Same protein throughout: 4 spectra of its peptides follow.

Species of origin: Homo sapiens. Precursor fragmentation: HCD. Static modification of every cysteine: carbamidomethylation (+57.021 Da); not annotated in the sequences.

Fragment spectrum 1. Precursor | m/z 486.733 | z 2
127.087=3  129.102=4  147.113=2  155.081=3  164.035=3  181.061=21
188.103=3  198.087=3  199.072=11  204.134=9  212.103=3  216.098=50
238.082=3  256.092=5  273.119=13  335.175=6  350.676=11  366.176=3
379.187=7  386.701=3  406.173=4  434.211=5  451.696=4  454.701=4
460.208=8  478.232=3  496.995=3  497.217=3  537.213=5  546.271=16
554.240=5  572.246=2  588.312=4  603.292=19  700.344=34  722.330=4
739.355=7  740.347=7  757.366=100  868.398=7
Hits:
1. SQGPGPNMGK 0.99
Peak assignments:
m/z 147.113: y1
m/z 204.134: y2
m/z 335.175: y3
m/z 546.271: y5
m/z 603.292: y6
m/z 700.344: y7
m/z 350.676: y7^2+
m/z 757.366: y8
m/z 379.187: y8^2+
m/z 216.098: b2
m/z 273.119: b3
m/z 129.102: y1-H2O
m/z 868.398: y9-NH3
m/z 198.087: b2-H2O
m/z 199.072: b2-NH3
m/z 256.092: b3-NH3
m/z 188.103: a2
m/z 127.087: internal-GP-CO
m/z 155.081: internal-GP
m/z 212.103: internal-PN
m/z 366.176: internal-PGPN
m/z 497.217: internal-PGPNM
m/z 554.240: internal-PGPNMG

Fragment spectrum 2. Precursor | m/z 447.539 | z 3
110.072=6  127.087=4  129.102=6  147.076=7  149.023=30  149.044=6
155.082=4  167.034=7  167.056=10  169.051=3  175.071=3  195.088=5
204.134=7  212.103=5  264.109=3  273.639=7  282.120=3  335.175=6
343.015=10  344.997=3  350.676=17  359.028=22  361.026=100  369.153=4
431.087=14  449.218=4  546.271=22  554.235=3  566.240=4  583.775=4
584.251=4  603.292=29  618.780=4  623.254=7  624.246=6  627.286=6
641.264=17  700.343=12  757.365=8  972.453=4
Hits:
1. SSGHSQGPGPNMGK 0.99
Peak assignments:
m/z 204.134: y2
m/z 335.175: y3
m/z 449.218: y4
m/z 546.271: y5
m/z 273.639: y5^2+
m/z 603.292: y6
m/z 700.343: y7
m/z 350.676: y7^2+
m/z 757.365: y8
m/z 972.453: y10
m/z 583.775: y12^2+
m/z 627.286: y13^2+
m/z 175.071: b2
m/z 369.153: b4
m/z 641.264: b7
m/z 129.102: y1-H2O
m/z 618.780: y13-NH3^2+
m/z 623.254: b7-H2O
m/z 147.076: a2
m/z 127.087: internal-GP-CO
m/z 155.082: internal-GP
m/z 195.088: internal-GH
m/z 212.103: internal-PN
m/z 264.109: internal-SGH-H2O
m/z 282.120: internal-SGH
m/z 110.072: imm H

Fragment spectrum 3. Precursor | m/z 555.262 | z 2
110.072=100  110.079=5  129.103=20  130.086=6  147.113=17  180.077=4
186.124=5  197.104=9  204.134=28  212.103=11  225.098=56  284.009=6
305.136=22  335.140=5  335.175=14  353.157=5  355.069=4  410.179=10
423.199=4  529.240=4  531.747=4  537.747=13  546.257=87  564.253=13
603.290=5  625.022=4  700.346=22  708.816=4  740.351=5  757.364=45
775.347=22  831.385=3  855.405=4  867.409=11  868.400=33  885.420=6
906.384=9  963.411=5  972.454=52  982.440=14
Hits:
1. HSQGPGPNMGK 0.99
Peak assignments:
m/z 147.113: y1
m/z 204.134: y2
m/z 335.175: y3
m/z 603.290: y6
m/z 700.346: y7
m/z 757.364: y8
m/z 885.420: y9
m/z 972.454: y10
m/z 225.098: b2
m/z 353.157: b3
m/z 410.179: b4
m/z 564.253: b6
m/z 775.347: b8
m/z 906.384: b9
m/z 963.411: b10
m/z 129.103: y1-H2O
m/z 130.086: y1-NH3
m/z 186.124: y2-H2O
m/z 529.240: y5-NH3
m/z 868.400: y9-NH3
m/z 197.104: a2
m/z 546.257: p-H2O^2+
m/z 212.103: internal-PN
m/z 110.072: imm H

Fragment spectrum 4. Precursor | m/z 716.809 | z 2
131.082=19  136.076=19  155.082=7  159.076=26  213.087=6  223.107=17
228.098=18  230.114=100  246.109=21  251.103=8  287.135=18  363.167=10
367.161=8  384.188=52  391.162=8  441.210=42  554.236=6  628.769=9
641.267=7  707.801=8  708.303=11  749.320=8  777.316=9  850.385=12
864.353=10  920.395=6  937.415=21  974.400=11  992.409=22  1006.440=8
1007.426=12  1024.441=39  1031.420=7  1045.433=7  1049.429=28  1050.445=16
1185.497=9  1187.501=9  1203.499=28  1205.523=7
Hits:
1. SASYSSGHSQGPGPN 0.99
Peak assignments:
m/z 230.114: y2
m/z 287.135: y3
m/z 384.188: y4
m/z 441.210: y5
m/z 850.385: y9
m/z 937.415: y10
m/z 1024.441: y11
m/z 1187.501: y12
m/z 159.076: b2
m/z 246.109: b3
m/z 777.316: b8
m/z 864.353: b9
m/z 992.409: b10
m/z 1049.429: b11
m/z 1203.499: b13
m/z 213.087: y2-NH3
m/z 367.161: y4-NH3
m/z 920.395: y10-NH3
m/z 1006.440: y11-H2O
m/z 1007.426: y11-NH3
m/z 628.769: y13-H2O^2+
m/z 228.098: b3-H2O
m/z 391.162: b4-H2O
m/z 974.400: b10-H2O
m/z 1031.420: b11-H2O
m/z 1185.497: b13-H2O
m/z 131.082: a2
m/z 749.320: a8
m/z 707.801: p-H2O^2+
m/z 155.082: internal-GP
m/z 223.107: internal-SY-CO
m/z 251.103: internal-SY
m/z 136.076: imm Y
m/z 708.303: p-H2O^2+ iso1

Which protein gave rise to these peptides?
Apelin receptor (APLNR, P35414).

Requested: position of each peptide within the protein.
SASYSSGHSQGPGPN (343-357), SSGHSQGPGPNMGK (347-360), HSQGPGPNMGK (350-360), SQGPGPNMGK (351-360).

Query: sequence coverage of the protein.
Together they cover 18 out of 380 residues (5%).